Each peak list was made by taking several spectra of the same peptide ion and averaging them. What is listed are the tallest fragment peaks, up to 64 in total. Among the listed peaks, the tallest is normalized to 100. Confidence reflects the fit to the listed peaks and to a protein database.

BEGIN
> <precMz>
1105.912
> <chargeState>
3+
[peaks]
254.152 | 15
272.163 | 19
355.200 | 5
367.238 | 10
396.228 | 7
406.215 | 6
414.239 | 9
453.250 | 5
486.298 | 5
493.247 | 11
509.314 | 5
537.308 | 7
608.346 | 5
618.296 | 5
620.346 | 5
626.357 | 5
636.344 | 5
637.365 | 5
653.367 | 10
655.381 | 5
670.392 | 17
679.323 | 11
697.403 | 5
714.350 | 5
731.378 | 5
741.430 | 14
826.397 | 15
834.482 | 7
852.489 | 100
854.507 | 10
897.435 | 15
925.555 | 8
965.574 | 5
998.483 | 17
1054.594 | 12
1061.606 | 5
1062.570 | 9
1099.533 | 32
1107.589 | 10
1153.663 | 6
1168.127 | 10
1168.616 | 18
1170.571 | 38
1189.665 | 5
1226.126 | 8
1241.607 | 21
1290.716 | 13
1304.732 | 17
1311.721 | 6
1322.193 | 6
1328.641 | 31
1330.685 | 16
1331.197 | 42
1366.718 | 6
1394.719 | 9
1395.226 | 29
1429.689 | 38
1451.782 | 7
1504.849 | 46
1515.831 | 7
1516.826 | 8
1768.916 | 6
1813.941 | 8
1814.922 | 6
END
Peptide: VVN(deam)TLGAPIDGKGPLDHDGFSAVEAIAPGVIER (confidence 0.90)
Modifications: deamidation on N3 | Intensity explained: 27% | Bonds covered: 11 of 32 | Protein: ATP synthase subunit alpha (atpA, P0ABB0) | Taxon: Escherichia coli
Ion assignments: 653.367 = y6-NH3 | 670.392 = y6 | 741.430 = y7 | 854.507 = y8 | 925.555 = y9 | 1054.594 = y10 | 1153.663 = y11 | 1168.127 = y23++ | 1168.616 = y23++ isotope | 1311.721 = y13 | 1322.193 = y26-NH3++ | 1330.685 = y26++ | 1331.197 = y26++ isotope | 1394.719 = y28++ | 1395.226 = y28++ isotope | 1515.831 = y15 | 1516.826 = y15 isotope

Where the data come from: The sample was taken from Escherichia coli. MS2 fragmentation method: HCD.